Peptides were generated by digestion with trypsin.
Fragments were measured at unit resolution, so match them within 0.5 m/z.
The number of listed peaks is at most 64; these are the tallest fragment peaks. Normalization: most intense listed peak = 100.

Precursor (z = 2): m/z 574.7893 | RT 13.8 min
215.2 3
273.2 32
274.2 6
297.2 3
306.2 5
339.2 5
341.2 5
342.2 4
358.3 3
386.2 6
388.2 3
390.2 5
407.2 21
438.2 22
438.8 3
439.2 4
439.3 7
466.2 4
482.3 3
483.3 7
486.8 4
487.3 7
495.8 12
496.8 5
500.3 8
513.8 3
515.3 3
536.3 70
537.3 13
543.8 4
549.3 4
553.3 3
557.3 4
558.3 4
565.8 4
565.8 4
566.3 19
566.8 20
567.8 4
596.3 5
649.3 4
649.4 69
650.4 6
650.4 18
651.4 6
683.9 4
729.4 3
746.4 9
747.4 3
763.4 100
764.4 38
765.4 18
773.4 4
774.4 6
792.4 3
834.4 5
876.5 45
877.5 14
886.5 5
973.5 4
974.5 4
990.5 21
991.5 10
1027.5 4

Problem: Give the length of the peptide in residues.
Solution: 10 residues long.

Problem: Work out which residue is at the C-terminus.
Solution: It is arginine (R).

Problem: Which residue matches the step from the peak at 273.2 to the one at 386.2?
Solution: Measured gap 113.0 versus residue mass 113.1: a match to leucine or isoleucine (L/I).

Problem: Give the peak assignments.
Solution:
b3 273.2
y2 306.2
a4 358.3
b4 386.2
y3-17 390.2
y3 407.2
y7^2 438.8
b5-18 482.3
b5-17 483.3
y8^2 495.8
b5 500.3
y4 536.3
y4 13C 537.3
prec-18^2 565.8
b6-17 596.3
y5 649.4
y5 13C 650.4
y6-17 746.4
y6-17 13C 747.4
y6 763.4
y6 13C 764.4
y7 876.5
y7 13C 877.5
y8-17 973.5
b9 974.5
y8 990.5
y8 13C 991.5

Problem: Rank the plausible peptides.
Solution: SANLNLETMR
Assignment confidence: 0.99